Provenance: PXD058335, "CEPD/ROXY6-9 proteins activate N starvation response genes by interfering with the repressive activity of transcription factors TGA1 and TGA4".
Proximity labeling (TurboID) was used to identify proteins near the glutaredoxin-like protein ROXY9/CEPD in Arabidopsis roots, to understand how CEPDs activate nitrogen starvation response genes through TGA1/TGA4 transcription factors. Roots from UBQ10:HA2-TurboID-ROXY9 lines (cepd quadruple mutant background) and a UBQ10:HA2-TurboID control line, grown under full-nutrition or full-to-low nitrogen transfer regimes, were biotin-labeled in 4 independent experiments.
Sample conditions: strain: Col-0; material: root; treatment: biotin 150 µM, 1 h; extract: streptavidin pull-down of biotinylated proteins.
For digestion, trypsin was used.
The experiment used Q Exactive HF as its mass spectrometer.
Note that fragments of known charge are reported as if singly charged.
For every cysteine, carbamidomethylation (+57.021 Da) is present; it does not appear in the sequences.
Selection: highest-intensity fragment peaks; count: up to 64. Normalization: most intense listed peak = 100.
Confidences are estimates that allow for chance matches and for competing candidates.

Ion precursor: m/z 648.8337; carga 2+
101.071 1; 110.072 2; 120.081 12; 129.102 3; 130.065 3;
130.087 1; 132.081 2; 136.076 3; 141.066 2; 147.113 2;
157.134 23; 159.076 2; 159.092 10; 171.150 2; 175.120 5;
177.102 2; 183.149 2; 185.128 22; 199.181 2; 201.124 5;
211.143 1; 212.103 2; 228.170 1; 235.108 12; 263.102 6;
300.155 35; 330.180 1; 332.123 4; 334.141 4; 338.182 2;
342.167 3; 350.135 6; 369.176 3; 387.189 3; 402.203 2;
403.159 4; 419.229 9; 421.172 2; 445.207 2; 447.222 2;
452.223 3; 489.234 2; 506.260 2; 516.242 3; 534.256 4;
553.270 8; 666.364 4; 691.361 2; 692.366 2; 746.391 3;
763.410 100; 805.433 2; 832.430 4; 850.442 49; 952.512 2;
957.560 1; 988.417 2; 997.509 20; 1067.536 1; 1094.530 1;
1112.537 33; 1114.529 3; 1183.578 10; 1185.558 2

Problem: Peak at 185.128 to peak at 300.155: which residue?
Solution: The two peaks differ by 115.027; this matches aspartate (D), residue mass 115.027.

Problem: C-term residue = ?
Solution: Arginine, R.

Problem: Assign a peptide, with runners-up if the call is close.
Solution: LADFSPLTNYR
Confidence: high
Next best: none in contention

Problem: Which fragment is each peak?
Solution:
- imm(F), 120.081
- imm(Y), 136.076
- a2, 157.134
- y1, 175.120
- int(PL-CO), 183.149
- b2, 185.128
- int(PL), 211.143
- int(FS), 235.108
- int(DF), 263.102
- b3, 300.155
- int(DFS-H2O), 332.123
- int(ADF), 334.141
- y2, 338.182
- int(DFS), 350.135
- a4, 419.229
- int(ADFS), 421.172
- b4, 447.222
- y3, 452.223
- a5, 506.260
- b5-H2O, 516.242
- b5, 534.256
- y4, 553.270
- y6, 763.410
- y7-H2O, 832.430
- y7, 850.442
- y8, 997.509
- y9-H2O, 1094.530
- y9, 1112.537
- y10, 1183.578

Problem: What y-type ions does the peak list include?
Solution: y1, y2, y3, y4, y6, y7, y8, y9 and y10.

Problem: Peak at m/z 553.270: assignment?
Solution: That peak, m/z 553.270, is y4: the last 4 residues (TNYR), charge 1+.